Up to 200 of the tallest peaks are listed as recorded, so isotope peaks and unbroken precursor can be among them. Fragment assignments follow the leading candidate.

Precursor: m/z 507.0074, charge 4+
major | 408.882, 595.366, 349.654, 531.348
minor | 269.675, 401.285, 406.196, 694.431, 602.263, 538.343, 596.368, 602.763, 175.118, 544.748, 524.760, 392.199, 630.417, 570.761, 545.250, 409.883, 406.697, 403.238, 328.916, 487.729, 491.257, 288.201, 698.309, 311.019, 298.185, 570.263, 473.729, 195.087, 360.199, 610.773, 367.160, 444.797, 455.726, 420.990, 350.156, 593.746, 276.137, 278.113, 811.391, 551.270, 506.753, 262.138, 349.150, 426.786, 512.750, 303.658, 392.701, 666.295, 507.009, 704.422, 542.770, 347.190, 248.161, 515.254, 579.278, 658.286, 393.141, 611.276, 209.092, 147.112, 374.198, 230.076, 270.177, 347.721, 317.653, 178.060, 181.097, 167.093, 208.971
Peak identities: 595.37 [y5] | 349.65 [b5++] | 269.68 [y4++] | 401.29 [y3] | 406.20 [b6++] | 694.43 [y6] | 602.26 [b9++] | 538.34 [y4] | 596.37 [y5 isotope] | 602.76 [b9++ isotope] | 175.12 [y1] | 544.75 [b8++] | 545.25 [b8++ isotope] | 406.70 [b6++ isotope] | 403.24 [y7-NH3++] | 487.73 [b7++] | 288.20 [y2] | 698.31 [b5] | 298.19 [y5++] | 195.09 [GH internal] | 350.16 [b5++ isotope] | 593.75 [b9-NH3++] | 276.14 [b4++] | 278.11 [YN internal] | 811.39 [b6] | 551.27 [b4] | 666.30 [b10++] | 507.01 [prec++++] | 393.14 [YND internal] | 230.08 [ND internal] | 270.18 [y4++ isotope] | 347.72 [y6++] | 167.09 [GH-CO internal]
Suggested sequence: HREQM[+15.9949]IYNDQVGHLLR (prob. 0.99)
Molecular formula: C86H137N29O26S; Theoretical neutral mass: 2024.0010 Da; Intensity explained: 51%; Cleavages seen: 12 of 15; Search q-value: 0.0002; Protein: Glutathione synthetase (XELAEV_18043940mg, A0A974BXN4); Protein positions: 435-450; Organism: Xenopus laevis; Observed mass: 2024.000 Da

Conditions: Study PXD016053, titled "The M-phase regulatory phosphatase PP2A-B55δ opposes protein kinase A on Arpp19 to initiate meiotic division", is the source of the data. The sample was obtained from Xenopus laevis. The protease here was trypsin. Measurements were performed with Q Exactive Plus as the instrument.